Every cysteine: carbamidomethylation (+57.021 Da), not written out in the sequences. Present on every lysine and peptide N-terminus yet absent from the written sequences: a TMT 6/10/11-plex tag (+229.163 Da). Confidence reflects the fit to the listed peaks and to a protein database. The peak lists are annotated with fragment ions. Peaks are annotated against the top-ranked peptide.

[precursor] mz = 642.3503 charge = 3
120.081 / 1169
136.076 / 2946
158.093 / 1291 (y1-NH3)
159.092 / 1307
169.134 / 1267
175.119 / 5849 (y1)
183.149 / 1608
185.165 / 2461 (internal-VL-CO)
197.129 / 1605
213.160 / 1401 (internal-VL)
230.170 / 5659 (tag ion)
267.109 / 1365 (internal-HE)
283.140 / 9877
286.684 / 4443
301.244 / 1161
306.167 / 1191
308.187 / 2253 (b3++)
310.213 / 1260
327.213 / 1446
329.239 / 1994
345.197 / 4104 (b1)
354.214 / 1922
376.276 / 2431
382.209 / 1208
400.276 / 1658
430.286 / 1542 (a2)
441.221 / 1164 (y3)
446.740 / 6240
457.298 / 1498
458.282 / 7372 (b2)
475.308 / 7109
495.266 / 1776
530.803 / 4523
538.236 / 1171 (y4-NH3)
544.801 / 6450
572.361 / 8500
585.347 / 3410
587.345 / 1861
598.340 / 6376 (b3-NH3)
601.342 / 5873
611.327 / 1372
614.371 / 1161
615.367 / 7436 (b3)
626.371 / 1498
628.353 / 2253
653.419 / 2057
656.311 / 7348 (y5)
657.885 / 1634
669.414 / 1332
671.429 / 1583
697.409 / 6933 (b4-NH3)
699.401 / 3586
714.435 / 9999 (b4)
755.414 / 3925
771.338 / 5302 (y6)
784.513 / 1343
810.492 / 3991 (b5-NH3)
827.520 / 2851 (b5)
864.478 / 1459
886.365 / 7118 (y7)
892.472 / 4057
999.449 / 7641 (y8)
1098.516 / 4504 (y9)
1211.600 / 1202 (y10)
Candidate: DIR[+0.9840]VLVLDDTNHER
P(correct): 90%
Mods: citrullination on R3
Elemental formula: C79[13C]4H138N23[15N]O28
Monoisotopic mass: 1924.0217 Da
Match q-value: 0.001
From protein: 2',3'-cyclic-nucleotide 3'-phosphodiesterase (Cnp, P16330)
Location: 114-127
Organism: Mus musculus
Measured neutral mass: 1924.029 Da
Order not shown by the fragments: T10-N11, H12-E13

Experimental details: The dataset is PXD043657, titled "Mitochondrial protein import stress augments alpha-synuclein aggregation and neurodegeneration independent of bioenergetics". The material is from Mus musculus. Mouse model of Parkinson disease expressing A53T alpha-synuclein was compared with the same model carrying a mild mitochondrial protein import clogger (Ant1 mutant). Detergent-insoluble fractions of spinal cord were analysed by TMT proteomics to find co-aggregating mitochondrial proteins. Conditions of this sample: material: spinal cord, Triton X-100 insoluble fraction; extract: 0.5% Triton X-100 insoluble fraction. The proteins underwent trypsin digestion. Instrument for these spectra: Orbitrap Fusion Lumos.